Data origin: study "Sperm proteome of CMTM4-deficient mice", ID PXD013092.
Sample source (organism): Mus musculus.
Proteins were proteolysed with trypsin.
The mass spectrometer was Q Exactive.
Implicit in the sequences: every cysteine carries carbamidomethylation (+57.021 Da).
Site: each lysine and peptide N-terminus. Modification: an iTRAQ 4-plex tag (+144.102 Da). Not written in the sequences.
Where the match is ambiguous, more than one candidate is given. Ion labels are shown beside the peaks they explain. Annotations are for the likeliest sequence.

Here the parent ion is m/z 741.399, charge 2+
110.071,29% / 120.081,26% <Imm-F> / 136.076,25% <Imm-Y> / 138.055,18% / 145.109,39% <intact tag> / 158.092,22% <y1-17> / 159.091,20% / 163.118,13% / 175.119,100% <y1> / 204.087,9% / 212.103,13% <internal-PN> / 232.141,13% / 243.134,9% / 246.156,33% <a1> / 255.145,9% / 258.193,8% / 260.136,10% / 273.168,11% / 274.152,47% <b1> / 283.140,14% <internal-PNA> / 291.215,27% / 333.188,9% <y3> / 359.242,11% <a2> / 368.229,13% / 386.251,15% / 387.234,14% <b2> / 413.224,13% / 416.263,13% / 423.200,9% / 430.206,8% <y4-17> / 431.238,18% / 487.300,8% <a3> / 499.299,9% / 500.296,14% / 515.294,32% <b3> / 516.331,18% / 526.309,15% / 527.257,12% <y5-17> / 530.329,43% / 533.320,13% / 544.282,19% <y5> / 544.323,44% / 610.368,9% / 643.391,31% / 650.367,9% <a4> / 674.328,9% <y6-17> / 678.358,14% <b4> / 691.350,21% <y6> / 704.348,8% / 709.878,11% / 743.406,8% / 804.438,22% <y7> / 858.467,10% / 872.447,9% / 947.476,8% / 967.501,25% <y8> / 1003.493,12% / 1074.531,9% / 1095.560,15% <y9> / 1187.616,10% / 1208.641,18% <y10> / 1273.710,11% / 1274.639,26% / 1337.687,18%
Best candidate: EIQYIFPNASR [0.99]
Modifications: only the fixed ones
Chemical formula: C65[13C]3H104N17[15N]O19
Intensity explained: 49%
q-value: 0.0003
From protein: Cholesterol transporter ABCA5 (Abca5, Q8K448)
Neutral mass: 1480.783 Da
Order taken from the database: P7-N8, A9-S10